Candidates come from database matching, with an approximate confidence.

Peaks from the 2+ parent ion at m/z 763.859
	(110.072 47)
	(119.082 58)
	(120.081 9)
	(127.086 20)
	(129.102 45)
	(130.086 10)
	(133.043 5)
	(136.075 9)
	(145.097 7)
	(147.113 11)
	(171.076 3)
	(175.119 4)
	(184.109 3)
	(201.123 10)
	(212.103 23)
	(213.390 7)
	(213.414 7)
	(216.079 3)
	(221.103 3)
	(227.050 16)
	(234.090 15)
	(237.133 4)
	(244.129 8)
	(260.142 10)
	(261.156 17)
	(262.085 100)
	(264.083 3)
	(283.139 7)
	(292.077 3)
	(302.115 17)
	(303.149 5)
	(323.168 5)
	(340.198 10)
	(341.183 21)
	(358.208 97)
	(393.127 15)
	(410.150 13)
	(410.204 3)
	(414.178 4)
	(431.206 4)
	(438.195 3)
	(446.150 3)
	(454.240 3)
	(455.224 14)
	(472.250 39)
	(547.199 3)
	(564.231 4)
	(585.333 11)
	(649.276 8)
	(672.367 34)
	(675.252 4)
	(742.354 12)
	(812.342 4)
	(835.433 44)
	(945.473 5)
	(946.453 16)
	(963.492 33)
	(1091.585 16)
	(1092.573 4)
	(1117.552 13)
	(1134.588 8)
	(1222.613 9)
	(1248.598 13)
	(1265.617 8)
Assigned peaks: 147.113 -> y1 +K, 261.156 -> y2 +N, 358.208 -> y3 +P, 472.250 -> y4 +N, 585.333 -> y5 +I, 672.367 -> y6 +S, 835.433 -> y7 +Y, 963.492 -> y8 +Q, 1134.588 -> y9 +K[Carbamyl], 1265.617 -> y10 +M, 262.085 -> b2 +TC[Carbamidomethyl], 393.127 -> b3 +M, 564.231 -> b4 +K[Carbamyl], 129.102 -> y1-H2O, 130.086 -> y1-NH3, 244.129 -> y2-NH3, 340.198 -> y3-H2O, 341.183 -> y3-NH3, 454.240 -> y4-H2O, 455.224 -> y4-NH3, 945.473 -> y8-H2O, 946.453 -> y8-NH3, 1117.552 -> y9-NH3, 1248.598 -> y10-NH3, 547.199 -> b4-NH3, 675.252 -> b5-NH3, 234.090 -> a2, 184.109 -> internal NP-CO, 201.123 -> internal SI, 212.103 -> internal NP, 264.083 -> internal C[Carbamidomethyl]M-CO, 292.077 -> internal C[Carbamidomethyl]M, 303.149 -> internal MK[Carbamyl], 431.206 -> internal MK[Carbamyl]Q, 133.043 -> imm C(cam), 136.075 -> imm Y
Top hit: TC[Carbamidomethyl]MK[Carbamyl]QYSINPNK
Confidence: fairly confident
Formula: C63H103N19O21S2 | Calculated mass: 1525.7017 Da | Species: Dreissena polymorpha | Stretches of unproven order: T1-C2

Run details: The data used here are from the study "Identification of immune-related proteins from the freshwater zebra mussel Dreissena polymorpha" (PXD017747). Sampled organism(s): Dreissena polymorpha. Digest: trypsin. Instrument | Q Exactive HF.